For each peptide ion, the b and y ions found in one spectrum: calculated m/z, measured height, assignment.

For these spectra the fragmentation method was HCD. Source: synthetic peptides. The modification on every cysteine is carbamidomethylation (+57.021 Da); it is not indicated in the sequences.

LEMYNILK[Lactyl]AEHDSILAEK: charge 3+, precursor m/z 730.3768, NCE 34
1. (147.113,0.16) [y1+]
2. (243.134,1.00) [b2+]
3. (276.155,0.14) [y2+]
4. (347.193,0.23) [y3+]
5. (374.174,0.09) [b3+]
6. (456.743,0.02) [y8++]
7. (460.277,0.16) [y4+]
8. (537.238,0.01) [b4+]
9. (556.783,0.03) [y10++]
10. (573.361,0.04) [y5+]
11. (651.281,0.04) [b5+]
12. (656.841,0.19) [y11++]
13. (660.393,0.10) [y6+]
14. (713.383,0.26) [y12++]
15. (769.925,0.12) [y13++]
16. (775.420,0.13) [y7+]
17. (826.946,0.16) [y14++]
18. (908.478,0.14) [y15++]
19. (973.998,0.13) [y16++]
20. (1038.520,0.03) [y17++]
21. (1041.521,0.18) [y9+]
22. (1112.558,0.50) [y10+]
23. (1312.674,0.32) [y11+]
24. (1425.758,0.22) [y12+]
25. (1538.842,0.03) [y13+]
26. (1652.885,0.02) [y14+]

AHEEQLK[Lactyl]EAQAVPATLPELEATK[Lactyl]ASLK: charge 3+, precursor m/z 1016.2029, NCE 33
1. (147.113,0.09) [y1+]
2. (209.103,0.10) [b2+]
3. (260.197,0.06) [y2+]
4. (338.146,0.06) [b3+]
5. (347.229,0.11) [y3+]
6. (454.727,0.11) [b7++]
7. (467.188,0.08) [b4+]
8. (519.249,0.20) [b8++]
9. (554.767,0.14) [b9++]
10. (595.247,0.13) [b5+]
11. (618.382,0.05) [y5+]
12. (618.796,0.15) [b10++]
13. (629.848,0.19) [y11++]
14. (654.315,0.40) [b11++]
15. (703.849,0.08) [b12++]
16. (708.331,0.25) [b6+]
17. (719.430,0.12) [y6+]
18. (790.467,0.13) [y7+]
19. (820.959,0.12) [y15++]
20. (908.447,0.35) [b7+]
21. (919.509,0.15) [y8+]
22. (1032.594,0.11) [y9+]
23. (1037.490,0.31) [b8+]
24. (1108.527,0.24) [b9+]
25. (1236.585,0.21) [b10+]
26. (1258.689,1.00) [y11+]
27. (1307.623,0.28) [b11+]
28. (1371.773,0.11) [y12+]
29. (1406.691,0.39) [b12+]
30. (1472.821,0.11) [y13+]
31. (1543.858,0.06) [y14+]
32. (1640.911,0.65) [y15+]

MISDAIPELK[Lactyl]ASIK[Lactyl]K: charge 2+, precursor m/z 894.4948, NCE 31
1. (147.113,0.04) [y1+]
2. (245.132,0.12) [b2+]
3. (332.164,0.05) [b3+]
4. (347.229,0.12) [y2+]
5. (447.191,0.07) [b4+]
6. (460.313,0.03) [y3+]
7. (518.228,0.43) [b5+]
8. (547.345,0.15) [y4+]
9. (579.342,0.09) [y9++]
10. (618.382,0.14) [y5+]
11. (631.312,0.06) [b6+]
12. (635.884,0.01) [y10++]
13. (728.365,0.02) [b7+]
14. (818.498,0.07) [y6+]
15. (931.582,0.09) [y7+]
16. (1060.625,0.02) [y8+]
17. (1157.678,1.00) [y9+]
18. (1270.762,0.07) [y10+]
19. (1328.677,0.01) [b12+]
20. (1341.799,0.01) [y11+]
21. (1456.826,0.01) [y12+]
22. (1543.858,0.03) [y13+]
23. (1656.942,0.01) [y14+]

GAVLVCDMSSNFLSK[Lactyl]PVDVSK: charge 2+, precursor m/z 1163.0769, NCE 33
1. (147.113,0.05) [y1+]
2. (228.134,0.51) [b3+]
3. (234.145,0.16) [y2+]
4. (333.213,0.10) [y3+]
5. (341.218,0.33) [b4+]
6. (440.287,0.11) [b5+]
7. (448.240,0.20) [y4+]
8. (547.309,0.03) [y5+]
9. (644.361,1.00) [y6+]
10. (844.477,0.12) [y7+]
11. (931.509,0.22) [y8+]
12. (1044.594,0.11) [y9+]
13. (1191.662,0.06) [y10+]
14. (1305.705,0.05) [y11+]
15. (1392.737,0.06) [y12+]
16. (1479.769,0.09) [y13+]
17. (1610.809,0.04) [y14+]
18. (1725.836,0.06) [y15+]

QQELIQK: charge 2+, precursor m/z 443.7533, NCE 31
1. (147.113,1.00) [y1+]
2. (251.173,0.01) [y4++]
3. (257.124,0.09) [b2+]
4. (275.171,0.63) [y2+]
5. (386.167,0.04) [b3+]
6. (388.255,0.66) [y3+]
7. (499.251,0.07) [b4+]
8. (501.340,0.43) [y4+]
9. (630.382,0.59) [y5+]
10. (740.394,0.07) [b6+]
11. (758.441,0.08) [y6+]

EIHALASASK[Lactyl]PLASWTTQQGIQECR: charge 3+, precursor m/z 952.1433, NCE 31
1. (175.119,0.74) [y1+]
2. (226.119,0.93) [b4++]
3. (232.600,0.02) [y3++]
4. (243.134,0.21) [b2+]
5. (380.193,0.51) [b3+]
6. (397.214,0.33) [b8++]
7. (451.230,1.00) [b4+]
8. (540.788,0.27) [b10++]
9. (589.314,0.39) [b11++]
10. (610.788,0.28) [y10++]
11. (635.351,0.60) [b6+]
12. (681.375,0.24) [b13++]
13. (722.383,0.41) [b7+]
14. (724.891,0.05) [b14++]
15. (762.356,0.38) [y6+]
16. (793.420,0.40) [b8+]
17. (868.454,0.35) [b16++]
18. (880.452,0.31) [b9+]
19. (887.931,0.03) [y15++]
20. (1018.473,0.05) [y8+]
21. (1080.568,0.82) [b10+]
22. (1132.089,0.06) [b21++]
23. (1177.621,0.05) [b11+]
24. (1290.705,0.22) [b12+]
25. (1361.742,0.03) [b13+]
26. (1448.774,0.17) [b14+]
27. (1634.854,0.03) [b15+]

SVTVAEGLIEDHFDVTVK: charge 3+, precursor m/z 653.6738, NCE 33
1. (147.113,0.98) [y1+]
2. (187.108,1.00) [b2+]
3. (246.181,0.28) [y2+]
4. (288.155,0.43) [b3+]
5. (347.229,0.34) [y3+]
6. (423.229,0.13) [y7++]
7. (446.297,0.29) [y4+]
8. (545.264,0.17) [y9++]
9. (601.806,0.27) [y10++]
10. (658.348,0.11) [y11++]
11. (686.859,0.54) [y12++]
12. (708.393,0.24) [y6+]
13. (751.380,0.36) [y13++]
14. (786.899,0.83) [y14++]
15. (845.452,0.44) [y7+]
16. (886.957,0.27) [y16++]
17. (960.479,0.40) [y8+]
18. (1089.521,0.88) [y9+]
19. (1202.605,0.72) [y10+]
20. (1372.711,0.33) [y12+]
21. (1501.753,0.15) [y13+]
22. (1572.790,0.18) [y14+]

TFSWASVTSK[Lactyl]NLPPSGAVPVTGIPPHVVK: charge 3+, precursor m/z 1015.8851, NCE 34
1. (147.113,0.04) [y1+]
2. (173.128,0.05) [y3++]
3. (246.181,0.02) [y2+]
4. (249.123,0.14) [b2+]
5. (336.155,0.08) [b3+]
6. (345.250,0.04) [y3+]
7. (482.309,0.08) [y4+]
8. (572.348,0.02) [y11++]
9. (579.361,0.05) [y5+]
10. (593.272,0.02) [b5+]
11. (676.414,1.00) [y6+]
12. (826.480,0.29) [y17++]
13. (846.520,0.08) [y8+]
14. (880.420,0.04) [b8+]
15. (947.567,0.17) [y9+]
16. (1046.636,0.03) [y10+]
17. (1143.688,0.55) [y11+]
18. (1242.757,0.04) [y12+]
19. (1394.695,0.05) [b12+]
20. (1554.900,0.10) [y16+]
21. (1651.953,0.18) [y17+]

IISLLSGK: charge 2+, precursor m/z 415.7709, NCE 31
1. (147.113,0.14) [y1+]
2. (204.134,0.13) [y2+]
3. (227.175,0.17) [b2+]
4. (291.166,0.22) [y3+]
5. (314.207,0.07) [b3+]
6. (404.250,0.12) [y4+]
7. (427.292,0.01) [b4+]
8. (517.334,0.06) [y5+]
9. (604.366,1.00) [y6+]
10. (717.451,0.23) [y7+]

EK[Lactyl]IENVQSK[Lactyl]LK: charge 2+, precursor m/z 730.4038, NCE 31
1. (147.113,0.68) [y1+]
2. (260.197,0.26) [y2+]
3. (330.166,1.00) [b2+]
4. (393.206,0.03) [b6++]
5. (443.250,0.40) [b3+]
6. (460.313,0.19) [y3+]
7. (547.345,0.44) [y4+]
8. (572.293,0.13) [b4+]
9. (675.404,0.41) [y5+]
10. (686.336,0.17) [b5+]
11. (774.472,0.33) [y6+]
12. (785.404,0.27) [b6+]
13. (888.515,0.46) [y7+]
14. (1017.557,0.82) [y8+]
15. (1130.642,0.52) [y9+]
16. (1200.611,0.02) [b9+]

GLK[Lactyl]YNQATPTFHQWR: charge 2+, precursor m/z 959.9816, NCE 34
1. (171.113,0.10) [b2+]
2. (175.119,0.22) [y1+]
3. (361.198,0.09) [y2+]
4. (371.229,0.54) [b3+]
5. (489.257,0.17) [y3+]
6. (626.316,0.22) [y4+]
7. (773.384,0.05) [y5+]
8. (971.485,1.00) [y7+]
9. (1072.532,0.38) [y8+]
10. (1143.569,0.41) [y9+]
11. (1271.628,0.21) [y10+]
12. (1385.671,0.27) [y11+]
13. (1548.734,0.22) [y12+]

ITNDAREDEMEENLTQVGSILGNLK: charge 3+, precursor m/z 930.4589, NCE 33
1. (147.113,0.10) [y1+]
2. (215.139,0.19) [b2+]
3. (260.197,0.11) [y2+]
4. (329.182,0.12) [b3+]
5. (329.218,0.03) [y6++]
6. (374.240,0.14) [y3+]
7. (431.261,0.52) [y4+]
8. (444.209,0.03) [b4+]
9. (515.246,0.01) [b5+]
10. (522.733,0.06) [b9++]
11. (544.345,0.44) [y5+]
12. (588.253,0.03) [b10++]
13. (652.775,0.08) [b11++]
14. (657.429,0.12) [y6+]
15. (671.347,0.05) [b6+]
16. (717.296,0.09) [b12++]
17. (744.461,0.14) [y7+]
18. (774.318,0.14) [b13++]
19. (800.390,0.03) [b7+]
20. (801.483,1.00) [y8+]
21. (830.860,0.11) [b14++]
22. (881.383,0.05) [b15++]
23. (900.551,0.51) [y9+]
24. (915.417,0.21) [b8+]
25. (994.947,0.01) [b17++]
26. (1028.610,0.20) [y10+]
27. (1044.459,0.38) [b9+]
28. (1129.658,0.43) [y11+]
29. (1175.500,0.31) [b10+]
30. (1242.742,0.05) [y12+]
31. (1304.542,0.32) [b11+]
32. (1356.785,0.04) [y13+]
33. (1433.585,0.25) [b12+]
34. (1485.827,0.01) [y14+]
35. (1547.628,0.24) [b13+]
36. (1660.712,0.06) [b14+]
37. (1761.760,0.03) [b15+]